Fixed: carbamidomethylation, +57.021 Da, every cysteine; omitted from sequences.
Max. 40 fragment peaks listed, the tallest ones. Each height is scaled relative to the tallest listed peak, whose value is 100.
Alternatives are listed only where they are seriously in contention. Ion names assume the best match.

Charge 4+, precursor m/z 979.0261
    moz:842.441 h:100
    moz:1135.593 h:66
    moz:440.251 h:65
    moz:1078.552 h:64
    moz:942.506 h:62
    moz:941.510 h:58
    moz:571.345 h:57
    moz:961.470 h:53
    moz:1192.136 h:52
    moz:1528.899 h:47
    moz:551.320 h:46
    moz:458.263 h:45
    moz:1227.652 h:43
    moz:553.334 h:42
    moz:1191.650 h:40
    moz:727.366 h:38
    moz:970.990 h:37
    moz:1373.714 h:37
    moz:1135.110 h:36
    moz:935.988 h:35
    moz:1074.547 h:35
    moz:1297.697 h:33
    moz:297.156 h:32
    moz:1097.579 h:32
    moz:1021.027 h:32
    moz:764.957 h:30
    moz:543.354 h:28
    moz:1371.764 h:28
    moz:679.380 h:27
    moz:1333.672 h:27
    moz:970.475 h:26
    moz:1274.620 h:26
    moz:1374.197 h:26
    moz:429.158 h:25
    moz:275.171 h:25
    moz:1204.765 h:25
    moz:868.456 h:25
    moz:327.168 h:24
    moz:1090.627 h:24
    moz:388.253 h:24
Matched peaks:
275.171	y2+
388.253	y3+
551.320	y4+
679.380	y5+
842.441	y6+
941.510	y7+
935.988	y15++
1021.027	y17++
1078.552	y18++
1135.110	y19++
1191.650	y20++
458.263	b5+
571.345	b6+
1297.697	b13+
327.168	b4-H2O+
440.251	b5-H2O+
553.334	b6-H2O+
543.354	a6+
297.156	PAQ internal
942.506	y7+ isotope
Putative IDs: {"SLSGLLPAQTSLEYALLDAVTQQEKDSLVYQYLQK": 0.90}
PTMs: none | Error: +8.8 ppm | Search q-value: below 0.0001 | Protein: NHL repeat-containing protein 2 (NHLRC2, Q8NBF2) | Residues: 10-44

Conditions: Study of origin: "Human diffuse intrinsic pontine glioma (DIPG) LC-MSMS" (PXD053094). Derived from Homo sapiens. Whole-cell lysates of DIPG cells immunoprecipitated with anti-Flag affinity gel, eluates run on SDS-PAGE, Coomassie-stained bands excised, in-gel digested and analysed by LC-MS/MS on a Q Exactive HF; database search against human UniProt at 1% FDR. Sample details: material: anti-Flag immunoprecipitate from whole-cell lysate; extract: Flag affinity pull-down, SDS-PAGE gel bands. Protease for the digest: trypsin. Run on Q Exactive HF, fragmented with HCD.